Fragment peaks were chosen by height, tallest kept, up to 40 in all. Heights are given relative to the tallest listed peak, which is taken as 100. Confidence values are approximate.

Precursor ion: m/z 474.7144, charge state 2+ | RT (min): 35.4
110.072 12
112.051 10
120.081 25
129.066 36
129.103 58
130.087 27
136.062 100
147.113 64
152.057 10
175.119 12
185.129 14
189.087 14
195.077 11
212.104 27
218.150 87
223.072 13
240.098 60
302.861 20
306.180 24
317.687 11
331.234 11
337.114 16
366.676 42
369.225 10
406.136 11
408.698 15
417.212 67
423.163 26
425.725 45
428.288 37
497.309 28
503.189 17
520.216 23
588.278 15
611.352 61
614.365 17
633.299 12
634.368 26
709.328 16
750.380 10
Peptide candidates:
- [Gln->pyro-Glu]-QQNS[Phospho]PLAK	99%
Modifications: cyclisation to pyroglutamate on the N-terminus and phosphorylation on S4 | Calculated monoisotopic mass: 947.4114 Da | Error: +3.0 ppm | Matched intensity: 57% | Bond coverage: 5 of 7 | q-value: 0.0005 | Protein: Misshapen-like kinase 1 (MINK1, Q8N4C8) | Precursor neutral mass: 947.414 Da | Stretches of unproven order: Q1-Q2, N3-S4
Fragment assignments:
110.072 12 unknown
112.051 10 unknown
120.081 25 unknown
129.066 36 unknown
129.103 58 y1-H2O
130.087 27 y1-NH3
136.062 100 unknown
147.113 64 y1
152.057 10 unknown
175.119 12 unknown
185.129 14 int. LA
189.087 14 unknown
195.077 11 unknown
212.104 27 a2
218.150 87 y2
223.072 13 b2-NH3
240.098 60 b2
302.861 20 unknown
306.180 24 y6-H3PO4++
317.687 11 unknown
331.234 11 y3
337.114 16 b3-NH3
366.676 42 unknown
369.225 10 unknown
406.136 11 unknown
408.698 15 unknown
417.212 67 unknown
423.163 26 b4-H3PO4
425.725 45 prec-H3PO4++
428.288 37 y4
497.309 28 y5-H3PO4
503.189 17 unknown
520.216 23 b5-H3PO4
588.278 15 unknown
611.352 61 y6-H3PO4
614.365 17 unknown
633.299 12 b6-H3PO4
634.368 26 unknown
709.328 16 y6
750.380 10 unknown

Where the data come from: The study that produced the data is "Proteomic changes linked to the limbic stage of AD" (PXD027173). Sample: Homo sapiens. Recorded for this sample: material: brain tissue, entorhinal cortex; clinical group: Alzheimer's disease (Braak stage III-IV); extract: Fe(III)-IMAC phosphopeptide enrichment. The digest was prepared with trypsin. Instrument: Q Exactive HF; fragmentation: HCD.